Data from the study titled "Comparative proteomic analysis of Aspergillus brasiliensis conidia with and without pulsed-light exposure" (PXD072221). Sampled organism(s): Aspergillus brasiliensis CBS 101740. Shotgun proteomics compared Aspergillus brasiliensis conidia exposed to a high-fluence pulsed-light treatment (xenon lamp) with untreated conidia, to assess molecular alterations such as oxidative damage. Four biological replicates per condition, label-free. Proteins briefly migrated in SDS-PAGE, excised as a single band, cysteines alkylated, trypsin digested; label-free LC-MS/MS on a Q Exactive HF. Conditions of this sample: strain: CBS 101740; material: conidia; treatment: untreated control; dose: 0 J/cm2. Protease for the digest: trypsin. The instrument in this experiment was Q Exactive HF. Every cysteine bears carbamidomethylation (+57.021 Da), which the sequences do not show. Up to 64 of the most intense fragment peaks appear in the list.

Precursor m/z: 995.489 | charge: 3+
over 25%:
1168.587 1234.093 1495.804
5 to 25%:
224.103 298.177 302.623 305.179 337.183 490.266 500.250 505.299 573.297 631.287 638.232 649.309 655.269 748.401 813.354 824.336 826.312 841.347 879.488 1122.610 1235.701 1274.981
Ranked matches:
  YGPSLMPGGNEEAWPYIKDVFQSISAK 90%
Formula: C137H202N32O41S
Calculated monoisotopic mass: 2983.4426 Da
Backbone bonds with an ion: 8 of 26
Taxon: Aspergillus brasiliensis
Observed mass: 2983.445 Da
Peak identities: y(3) +SAK 305.179, y(5) +SI 505.299, y(8) +VFQ 879.488, y(10) +KD 1122.610, y(11) +I 1235.701, y(13) +PY 1495.804, y(13)++ 748.401, y(21)++ 1168.587, y(22)++ +M 1234.093, b(6) 649.309, b(5)-H2O 500.250, b(6)-H2O 631.287, internal-PSL 298.177, internal-KDVF 490.266